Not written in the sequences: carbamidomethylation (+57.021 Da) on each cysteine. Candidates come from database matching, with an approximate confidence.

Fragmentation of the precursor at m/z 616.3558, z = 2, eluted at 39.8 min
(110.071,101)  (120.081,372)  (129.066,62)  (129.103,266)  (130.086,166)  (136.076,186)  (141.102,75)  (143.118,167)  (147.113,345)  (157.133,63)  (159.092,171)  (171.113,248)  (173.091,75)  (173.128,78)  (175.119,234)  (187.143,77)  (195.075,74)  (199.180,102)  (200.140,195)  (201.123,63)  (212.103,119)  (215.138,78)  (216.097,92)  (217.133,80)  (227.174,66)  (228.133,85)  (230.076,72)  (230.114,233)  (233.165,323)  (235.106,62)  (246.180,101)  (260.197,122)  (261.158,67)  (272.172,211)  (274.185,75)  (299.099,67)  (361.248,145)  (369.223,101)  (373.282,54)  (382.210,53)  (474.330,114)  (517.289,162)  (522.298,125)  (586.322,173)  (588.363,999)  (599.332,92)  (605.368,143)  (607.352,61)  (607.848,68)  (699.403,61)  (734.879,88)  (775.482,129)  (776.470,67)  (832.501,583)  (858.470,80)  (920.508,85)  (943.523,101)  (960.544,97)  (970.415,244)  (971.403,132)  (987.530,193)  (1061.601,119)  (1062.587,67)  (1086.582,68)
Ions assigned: 147.113: y1 +K | 260.197: y2 +I | 361.248: y3 +T | 474.330: y4 +I | 605.368: y5 +M | 775.482: y7 +GI | 832.501: y8 +G | 960.544: y9 +Q | 1061.601: y10 +T | 171.113: b2 +VA | 129.103: y1-H2O | 130.086: y1-NH3 | 943.523: y9-NH3 | 522.298: y10-H2O++ | 382.210: b4-H2O | 143.118: a2 | 607.352: p-H2O++ | 607.848: p-NH3++ | 228.133: int. GGI
Best hit: VATQGGIMITIK
Reliability: 99%
Calculated monoisotopic mass: 1230.7006 Da
Precursor mass error: -2.9 ppm
Organism: Homo sapiens

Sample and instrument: Biological source: Homo sapiens. Peptides were generated by digestion with trypsin. MS/MS fragmentation: HCD.